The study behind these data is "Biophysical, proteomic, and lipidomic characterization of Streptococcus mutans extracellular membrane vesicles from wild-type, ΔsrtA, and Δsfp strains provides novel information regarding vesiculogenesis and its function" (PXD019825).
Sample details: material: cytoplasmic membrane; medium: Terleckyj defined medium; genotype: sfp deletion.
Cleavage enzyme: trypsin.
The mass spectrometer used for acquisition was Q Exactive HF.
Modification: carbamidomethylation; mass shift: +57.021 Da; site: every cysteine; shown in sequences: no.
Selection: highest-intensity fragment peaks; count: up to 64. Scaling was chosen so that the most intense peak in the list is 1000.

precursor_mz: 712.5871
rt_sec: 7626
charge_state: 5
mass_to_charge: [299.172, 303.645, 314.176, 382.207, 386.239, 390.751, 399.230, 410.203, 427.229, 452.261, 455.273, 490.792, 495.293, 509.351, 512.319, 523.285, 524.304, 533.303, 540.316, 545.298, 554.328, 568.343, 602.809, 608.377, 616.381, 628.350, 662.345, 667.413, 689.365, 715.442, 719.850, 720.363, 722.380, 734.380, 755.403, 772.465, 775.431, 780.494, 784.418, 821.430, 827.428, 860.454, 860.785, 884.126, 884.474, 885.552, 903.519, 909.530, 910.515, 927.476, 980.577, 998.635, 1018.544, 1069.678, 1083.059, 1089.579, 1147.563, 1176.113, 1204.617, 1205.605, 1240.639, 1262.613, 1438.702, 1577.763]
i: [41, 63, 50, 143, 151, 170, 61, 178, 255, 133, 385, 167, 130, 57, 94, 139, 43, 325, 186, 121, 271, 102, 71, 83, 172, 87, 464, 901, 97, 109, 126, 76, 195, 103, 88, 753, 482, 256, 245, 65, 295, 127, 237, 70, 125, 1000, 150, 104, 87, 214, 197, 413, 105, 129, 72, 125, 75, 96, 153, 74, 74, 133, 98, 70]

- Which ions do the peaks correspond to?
  533.303	y5+
662.345	y6+ +E
775.431	y7+ +L
903.519	y8+ +K
452.261	y8++
1018.544	y9+ +D
1089.579	y10+ +A
545.298	y10++
1204.617	y11+ +D
602.809	y11++
1438.702	y13+ +SF
719.850	y13++
689.365	y19+++
1083.059	y20++ +V
722.380	y20+++
755.403	y21+++ +V
1176.113	y22++ +S
784.418	y22+++
1240.639	y23++ +E
827.428	y23+++
860.454	y24+++ +V
884.126	y25+++ +A
386.239	b4+
554.328	b6+ +PA
667.413	b7+ +I
780.494	b8+ +L
390.751	b8++
909.530	b9+ +E
455.273	b9++
980.577	b10+ +A
490.792	b10++
540.316	b11++ +V
524.304	int. PAILE
860.785	y24+++ M+1

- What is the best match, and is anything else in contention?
  SAKVPAILEAVESVVGRPAFVSFDADKLEGSLTR
ID confidence: 99%

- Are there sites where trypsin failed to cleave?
  Yes: after K3 and K27 (2 in all).